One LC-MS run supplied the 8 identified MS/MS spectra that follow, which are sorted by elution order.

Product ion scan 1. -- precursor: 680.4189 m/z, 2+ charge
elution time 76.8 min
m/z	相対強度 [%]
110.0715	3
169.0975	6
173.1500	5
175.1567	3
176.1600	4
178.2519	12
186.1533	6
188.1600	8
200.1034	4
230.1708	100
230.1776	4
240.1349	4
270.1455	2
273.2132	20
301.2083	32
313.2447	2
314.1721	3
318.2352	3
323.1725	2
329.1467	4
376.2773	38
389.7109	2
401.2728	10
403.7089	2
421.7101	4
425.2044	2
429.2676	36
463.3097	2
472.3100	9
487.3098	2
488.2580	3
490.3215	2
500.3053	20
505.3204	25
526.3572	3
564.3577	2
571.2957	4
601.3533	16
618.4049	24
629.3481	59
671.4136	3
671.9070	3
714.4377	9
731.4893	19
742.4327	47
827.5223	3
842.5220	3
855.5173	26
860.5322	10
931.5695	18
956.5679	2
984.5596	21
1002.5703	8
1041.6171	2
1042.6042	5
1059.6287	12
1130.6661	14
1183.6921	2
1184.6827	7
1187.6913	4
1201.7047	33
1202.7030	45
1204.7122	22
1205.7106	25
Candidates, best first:
  [+229.1629]-AQAELLEK[+229.1629], very strong
Residues whose order the peaks leave open: none
Marked peaks: {"intact tag": 230.1708, "b(4)": 629.3481, "b(5)": 742.4327, "y(1)": 376.2773, "b(2)": 429.2676, "b(1)": 301.2083, "b(6)": 855.5173, "y(2)": 505.3204, "y(3)": 618.4049, "b(7)": 984.5596, "a(1)": 273.2132, "b(3)": 500.3053, "y(4)": 731.4893, "y(6)": 931.5695, "a(4)": 601.3533, "y(7)": 1059.6287, "y(5)": 860.5322, "a(2)": 401.2728, "a(3)": 472.3100, "a(5)": 714.4377, "y(7)-NH3": 1042.6042, "internal-QAE": 329.1467, "internal-QA": 200.1034, "precursor-H2O²⁺": 671.4136, "precursor-NH3²⁺": 671.9070, "y(5)-H2O": 842.5220, "a(6)": 827.5223, "internal-AEL": 314.1721, "y(2)-H2O": 487.3098, "y(7)-H2O": 1041.6171, "a(7)": 956.5679}

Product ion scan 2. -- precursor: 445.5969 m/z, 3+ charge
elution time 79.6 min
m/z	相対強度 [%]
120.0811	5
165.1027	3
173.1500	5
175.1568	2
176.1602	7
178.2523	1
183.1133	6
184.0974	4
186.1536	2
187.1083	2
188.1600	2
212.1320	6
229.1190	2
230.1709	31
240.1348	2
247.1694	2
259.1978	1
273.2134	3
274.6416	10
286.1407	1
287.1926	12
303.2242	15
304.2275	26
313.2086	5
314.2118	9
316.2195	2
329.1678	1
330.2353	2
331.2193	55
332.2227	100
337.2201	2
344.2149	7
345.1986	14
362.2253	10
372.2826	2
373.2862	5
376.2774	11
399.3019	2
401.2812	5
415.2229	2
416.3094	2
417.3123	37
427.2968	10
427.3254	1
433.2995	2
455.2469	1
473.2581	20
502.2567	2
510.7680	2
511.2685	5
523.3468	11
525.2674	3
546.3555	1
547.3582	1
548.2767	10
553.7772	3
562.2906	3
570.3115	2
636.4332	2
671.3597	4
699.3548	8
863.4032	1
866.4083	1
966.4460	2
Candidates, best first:
  [+229.1629]-NEPEIFK[+229.1629], strong
Residues whose order the peaks leave open: none
Marked peaks: {"intact tag": 230.1709, "b(2)": 473.2581, "y(2)": 523.3468, "y(1)": 376.2774, "b(4)": 699.3548, "b(1)": 344.2149, "imm(F)": 120.0811, "a(4)": 671.3597, "y(3)": 636.4332, "a(1)": 316.2195, "b(3)": 570.3115, "b(2)-H2O": 455.2469}

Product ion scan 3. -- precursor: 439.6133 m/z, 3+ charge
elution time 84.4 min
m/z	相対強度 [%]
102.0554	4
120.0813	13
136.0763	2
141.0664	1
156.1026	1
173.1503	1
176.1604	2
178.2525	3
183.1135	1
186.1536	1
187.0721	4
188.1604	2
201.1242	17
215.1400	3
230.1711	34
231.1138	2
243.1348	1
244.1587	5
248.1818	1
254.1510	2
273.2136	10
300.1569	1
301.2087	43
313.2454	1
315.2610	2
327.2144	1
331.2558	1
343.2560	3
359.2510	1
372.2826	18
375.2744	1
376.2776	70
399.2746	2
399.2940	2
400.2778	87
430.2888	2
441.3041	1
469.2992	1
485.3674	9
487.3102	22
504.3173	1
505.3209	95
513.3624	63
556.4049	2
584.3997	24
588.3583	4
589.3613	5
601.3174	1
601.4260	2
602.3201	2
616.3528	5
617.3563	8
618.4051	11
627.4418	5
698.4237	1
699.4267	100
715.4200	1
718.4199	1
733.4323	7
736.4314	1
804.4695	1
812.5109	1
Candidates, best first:
  [+229.1629]-AVIADIEK[+229.1629], very strong
Residues whose order the peaks leave open: none
Marked peaks: {"b(5)": 699.4267, "y(2)": 505.3209, "b(2)": 400.2778, "y(1)": 376.2776, "b(3)": 513.3624, "b(1)": 301.2087, "intact tag": 230.1711, "b(4)": 584.3997, "y(2)-H2O": 487.3102, "a(2)": 372.2826, "y(3)": 618.4051, "a(1)": 273.2136, "a(3)": 485.3674, "y(4)": 733.4323, "y(2)-H2O²⁺": 244.1587, "imm(E)": 102.0554, "internal-AD": 187.0721, "internal-IE-CO": 215.1400, "a(4)": 556.4049, "internal-IAD": 300.1569, "y(1)-NH3": 359.2510, "y(5)": 804.4695, "b(6)": 812.5109, "y(4)-H2O": 715.4200, "internal-IE": 243.1348}

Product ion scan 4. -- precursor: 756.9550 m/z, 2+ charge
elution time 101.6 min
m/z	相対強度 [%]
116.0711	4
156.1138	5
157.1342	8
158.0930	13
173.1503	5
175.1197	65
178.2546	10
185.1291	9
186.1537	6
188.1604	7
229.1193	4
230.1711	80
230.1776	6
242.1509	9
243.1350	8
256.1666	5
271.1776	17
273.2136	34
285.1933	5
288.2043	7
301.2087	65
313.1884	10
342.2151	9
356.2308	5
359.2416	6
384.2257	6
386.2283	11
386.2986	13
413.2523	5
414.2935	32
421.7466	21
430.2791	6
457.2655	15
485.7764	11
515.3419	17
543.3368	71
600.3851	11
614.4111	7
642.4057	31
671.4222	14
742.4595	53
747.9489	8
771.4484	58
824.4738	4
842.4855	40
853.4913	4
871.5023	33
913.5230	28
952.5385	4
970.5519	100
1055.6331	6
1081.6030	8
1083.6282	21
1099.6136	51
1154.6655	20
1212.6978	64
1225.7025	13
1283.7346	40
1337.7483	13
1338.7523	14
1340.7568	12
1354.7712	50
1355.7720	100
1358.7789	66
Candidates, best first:
  [+229.1629]-ALEVEAAGLAALR, very strong
Residues whose order the peaks leave open: none
Marked peaks: {"b(8)": 970.5519, "intact tag": 230.1711, "b(3)": 543.3368, "b(1)": 301.2087, "y(1)": 175.1197, "y(12)": 1212.6978, "b(5)": 771.4484, "y(8)": 742.4595, "y(11)": 1099.6136, "b(6)": 842.4855, "a(1)": 273.2136, "y(9)": 871.5023, "b(2)": 414.2935, "b(4)": 642.4057, "b(7)": 913.5230, "b(9)": 1083.6282, "b(10)": 1154.6655, "y(2)-NH3": 271.1776, "a(3)": 515.3419, "y(7)": 671.4222, "b(11)": 1225.7025, "a(2)": 386.2986, "y(1)-NH3": 158.0930, "y(6)": 600.3851, "internal-AAGL": 313.1884, "internal-LA": 185.1291, "y(3)-NH3": 342.2151, "internal-AGL": 242.1509, "precursor-H2O²⁺": 747.9489, "internal-LA-CO": 157.1342, "internal-LE": 243.1350, "y(11)-H2O": 1081.6030, "a(4)": 614.4111, "y(2)": 288.2043, "y(4)": 430.2791, "a(9)": 1055.6331, "y(3)": 359.2416, "y(4)-NH3": 413.2523, "internal-LAA": 256.1666, "internal-EV": 229.1193, "b(6)-H2O": 824.4738, "b(8)-H2O": 952.5385, "y(9)-H2O": 853.4913}

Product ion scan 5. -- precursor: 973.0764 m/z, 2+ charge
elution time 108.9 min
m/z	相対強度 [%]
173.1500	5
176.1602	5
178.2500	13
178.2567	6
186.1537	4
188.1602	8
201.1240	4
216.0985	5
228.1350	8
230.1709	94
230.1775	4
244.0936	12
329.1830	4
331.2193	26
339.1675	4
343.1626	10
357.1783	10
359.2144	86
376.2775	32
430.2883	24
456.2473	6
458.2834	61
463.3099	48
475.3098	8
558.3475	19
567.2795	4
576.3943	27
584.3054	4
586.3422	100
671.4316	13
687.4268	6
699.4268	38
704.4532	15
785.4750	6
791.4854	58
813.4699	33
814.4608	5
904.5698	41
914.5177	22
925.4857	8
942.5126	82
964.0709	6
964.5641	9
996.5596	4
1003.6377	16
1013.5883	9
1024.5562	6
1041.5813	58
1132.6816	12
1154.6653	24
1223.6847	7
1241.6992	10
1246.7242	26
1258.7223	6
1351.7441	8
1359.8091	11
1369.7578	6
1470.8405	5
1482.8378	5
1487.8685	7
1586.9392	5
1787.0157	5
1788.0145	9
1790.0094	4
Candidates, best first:
  [+229.1629]-EVQINEVISQLSK[+229.1629], very strong
Residues whose order the peaks leave open: none
Marked peaks: {"b(3)": 586.3422, "intact tag": 230.1709, "b(1)": 359.2144, "b(6)": 942.5126, "b(2)": 458.2834, "y(5)": 791.4854, "b(7)": 1041.5813, "y(2)": 463.3099, "y(6)": 904.5698, "b(4)": 699.4268, "b(5)": 813.4699, "y(1)": 376.2775, "y(3)": 576.3943, "a(1)": 331.2193, "y(9)": 1246.7242, "a(2)": 430.2883, "b(8)": 1154.6653, "a(6)": 914.5177, "a(3)": 558.3475, "y(7)": 1003.6377, "y(4)": 704.4532, "a(4)": 671.4316, "y(8)": 1132.6816, "internal-NE": 244.0936, "y(10)": 1359.8091, "internal-INE": 357.1783, "b(9)": 1241.6992, "internal-NEV": 343.1626, "precursor-NH3²⁺": 964.5641, "a(7)": 1013.5883, "internal-VQ": 228.1350, "b(10)-H2O": 1351.7441, "b(6)-NH3": 925.4857, "b(9)-H2O": 1223.6847, "y(11)": 1487.8685, "b(7)-NH3": 1024.5562, "a(5)": 785.4750, "internal-INEV": 456.2473, "b(10)": 1369.7578, "precursor-H2O²⁺": 964.0709, "y(4)-NH3": 687.4268, "internal-SQ": 216.0985, "y(12)": 1586.9392, "b(11)": 1482.8378, "y(11)-NH3": 1470.8405, "internal-IS": 201.1240, "internal-INE-H2O": 339.1675, "internal-ISQ": 329.1830}

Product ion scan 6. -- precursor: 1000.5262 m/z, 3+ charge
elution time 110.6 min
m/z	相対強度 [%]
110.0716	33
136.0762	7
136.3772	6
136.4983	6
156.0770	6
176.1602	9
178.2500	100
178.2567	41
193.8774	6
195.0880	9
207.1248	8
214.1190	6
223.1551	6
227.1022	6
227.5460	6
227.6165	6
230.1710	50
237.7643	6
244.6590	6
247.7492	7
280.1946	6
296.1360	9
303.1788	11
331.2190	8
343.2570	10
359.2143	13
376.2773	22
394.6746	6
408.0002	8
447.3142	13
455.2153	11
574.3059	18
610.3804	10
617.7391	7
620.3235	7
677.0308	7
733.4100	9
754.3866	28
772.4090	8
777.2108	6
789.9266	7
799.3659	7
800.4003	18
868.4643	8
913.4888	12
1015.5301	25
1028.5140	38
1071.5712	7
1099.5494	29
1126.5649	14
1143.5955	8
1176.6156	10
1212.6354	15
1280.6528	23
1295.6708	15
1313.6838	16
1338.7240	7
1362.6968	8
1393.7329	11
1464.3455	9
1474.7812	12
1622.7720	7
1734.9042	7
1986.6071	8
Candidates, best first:
  [+229.1629]-ENTPEIDALTHGVIHQFEEYAK[+229.1629], very strong
Residues whose order the peaks leave open: N2-T3, P4-E5, H11-G12
Marked peaks: {"intact tag": 230.1710, "b(7)": 1028.5140, "imm(H)": 110.0716, "b(8)": 1099.5494, "b(12)²⁺": 754.3866, "y(6)": 1015.5301, "y(8)": 1280.6528, "y(1)": 376.2773, "b(5)": 800.4003, "b(3)": 574.3059, "b(10)": 1313.6838, "b(10)-H2O": 1295.6708, "b(9)": 1212.6354, "y(7)-NH3": 1126.5649, "y(2)": 447.3142, "b(1)": 359.2143, "b(6)": 913.4888, "y(9)": 1393.7329, "internal-PEID": 455.2153, "y(3)": 610.3804, "internal-THG": 296.1360, "internal-HG": 195.0880, "y(5)": 868.4643, "a(1)": 331.2190, "y(7)": 1143.5955, "a(5)": 772.4090, "imm(Y)": 136.0762, "internal-PE": 227.1022}

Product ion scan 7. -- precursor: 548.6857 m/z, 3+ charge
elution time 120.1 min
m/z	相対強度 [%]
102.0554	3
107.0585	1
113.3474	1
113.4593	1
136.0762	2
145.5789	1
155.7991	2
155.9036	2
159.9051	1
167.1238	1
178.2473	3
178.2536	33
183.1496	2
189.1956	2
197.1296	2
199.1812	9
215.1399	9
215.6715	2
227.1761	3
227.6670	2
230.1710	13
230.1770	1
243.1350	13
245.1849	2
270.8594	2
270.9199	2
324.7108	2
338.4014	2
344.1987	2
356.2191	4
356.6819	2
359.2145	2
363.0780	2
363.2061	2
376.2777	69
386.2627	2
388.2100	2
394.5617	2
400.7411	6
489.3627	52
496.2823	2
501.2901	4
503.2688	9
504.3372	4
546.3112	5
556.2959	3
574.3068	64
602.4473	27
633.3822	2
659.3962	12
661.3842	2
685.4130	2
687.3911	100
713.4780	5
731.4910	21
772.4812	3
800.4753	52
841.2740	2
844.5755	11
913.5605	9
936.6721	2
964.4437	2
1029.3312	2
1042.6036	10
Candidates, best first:
  [+229.1629]-EGSAIILELIK[+229.1629], very strong
Residues whose order the peaks leave open: G2-S3
Marked peaks: {"b(5)": 687.3911, "y(1)": 376.2777, "b(4)": 574.3068, "y(2)": 489.3627, "b(6)": 800.4753, "y(3)": 602.4473, "y(4)": 731.4910, "internal-LE": 243.1350, "intact tag": 230.1710, "a(5)": 659.3962, "y(5)": 844.5755, "b(8)": 1042.6036, "internal-LE-CO": 215.1399, "b(3)": 503.2688, "internal-II-CO": 199.1812, "b(7)": 913.5605, "a(4)": 546.3112, "y(4)-H2O": 713.4780, "internal-ILE": 356.2191, "imm(E)": 102.0554, "internal-II": 227.1761, "b(4)-H2O": 556.2959, "a(6)": 772.4812, "y(2)²⁺": 245.1849, "b(1)": 359.2145}

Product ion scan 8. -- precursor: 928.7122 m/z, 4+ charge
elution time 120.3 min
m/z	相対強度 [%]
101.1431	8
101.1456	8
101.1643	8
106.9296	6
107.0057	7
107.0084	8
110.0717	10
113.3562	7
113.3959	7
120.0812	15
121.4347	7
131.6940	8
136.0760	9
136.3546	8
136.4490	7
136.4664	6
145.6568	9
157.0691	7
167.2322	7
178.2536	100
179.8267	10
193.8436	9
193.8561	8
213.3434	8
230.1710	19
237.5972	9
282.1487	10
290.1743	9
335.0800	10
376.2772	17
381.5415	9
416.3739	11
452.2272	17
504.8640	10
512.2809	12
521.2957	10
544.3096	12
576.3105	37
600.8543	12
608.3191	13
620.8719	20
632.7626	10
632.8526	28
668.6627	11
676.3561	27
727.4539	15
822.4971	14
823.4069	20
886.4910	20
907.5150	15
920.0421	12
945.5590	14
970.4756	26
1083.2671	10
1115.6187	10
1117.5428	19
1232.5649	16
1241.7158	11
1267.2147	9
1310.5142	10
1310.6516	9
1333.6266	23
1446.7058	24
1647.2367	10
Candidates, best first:
  [+229.1629]-EM[+15.9949]GLPIHQLIC[+57.0215]ASNENNVLTDFFSQGVYNR, strong
Residues whose order the peaks leave open: E1-L4, P5-I6, I10-V18, S24-Q25, G26-V27, Y28-R30
Marked peaks: {"b(8)²⁺": 576.3105, "b(9)²⁺": 632.8526, "b(4)": 676.3561, "y(8)": 970.4756, "y(12)": 1446.7058, "y(11)": 1333.6266, "b(6)": 886.4910, "y(7)": 823.4069, "y(9)": 1117.5428, "intact tag": 230.1710, "y(3)": 452.2272, "y(10)": 1232.5649, "imm(F)": 120.0812, "b(6)-CH4SO": 822.4971, "y(5)": 608.3191, "b(7)²⁺": 512.2809, "imm(H)": 110.0717, "imm(Y)": 136.0760}

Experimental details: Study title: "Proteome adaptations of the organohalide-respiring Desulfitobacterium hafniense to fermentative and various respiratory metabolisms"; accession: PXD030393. The biological material was derived from Desulfitobacterium hafniense DCB-2. Conditions of this sample: strain: DCB-2; material: cells; extract: OFF-Gel peptide fraction; fraction: 02. Protease for the digest: trypsin. Which instrument and fragmentation? Orbitrap Fusion Lumos and HCD.